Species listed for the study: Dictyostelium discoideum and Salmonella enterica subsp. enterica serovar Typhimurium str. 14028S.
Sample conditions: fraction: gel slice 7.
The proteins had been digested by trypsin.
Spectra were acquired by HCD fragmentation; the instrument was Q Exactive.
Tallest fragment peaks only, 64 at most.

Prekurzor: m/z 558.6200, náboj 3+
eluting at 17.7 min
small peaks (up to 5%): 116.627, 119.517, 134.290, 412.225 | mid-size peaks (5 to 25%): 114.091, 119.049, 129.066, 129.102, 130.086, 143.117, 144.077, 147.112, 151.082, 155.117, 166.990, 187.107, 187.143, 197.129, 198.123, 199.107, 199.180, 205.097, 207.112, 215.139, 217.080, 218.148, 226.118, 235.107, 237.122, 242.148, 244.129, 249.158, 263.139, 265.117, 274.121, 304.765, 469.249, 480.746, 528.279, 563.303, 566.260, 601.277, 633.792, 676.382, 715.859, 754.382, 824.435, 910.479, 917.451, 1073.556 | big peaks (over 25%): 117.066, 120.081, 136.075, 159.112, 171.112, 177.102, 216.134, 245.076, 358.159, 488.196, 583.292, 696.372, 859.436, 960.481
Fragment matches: {"a2": 216.134, "internal DE": 245.076, "internal DEL": 358.159, "immonium Y": 136.075, "y8": 960.481, "y7": 859.436, "a1": 117.066, "y6": 696.372, "b4": 488.196, "y5": 583.292, "y1-18": 129.102, "y1": 147.112, "b2": 244.129, "internal DE-28": 217.080, "y9": 1073.556, "internal TY-28": 237.122, "y4": 469.249, "internal LT": 215.139, "internal LT-28": 187.143, "y2": 218.148, "y12(2+)": 715.859, "y1-17": 130.086, "y8(2+)": 480.746, "y5-17": 566.260, "b5": 601.277, "internal TY": 265.117, "internal LT-18": 197.129, "b2-18": 226.118, "y9-18(2+)": 528.279}
Proposed peptides:
1. (cam)-SVDELLTYINNHAK, 65%
2. none of these, 35%
Measured neutral mass: 1672.838 Da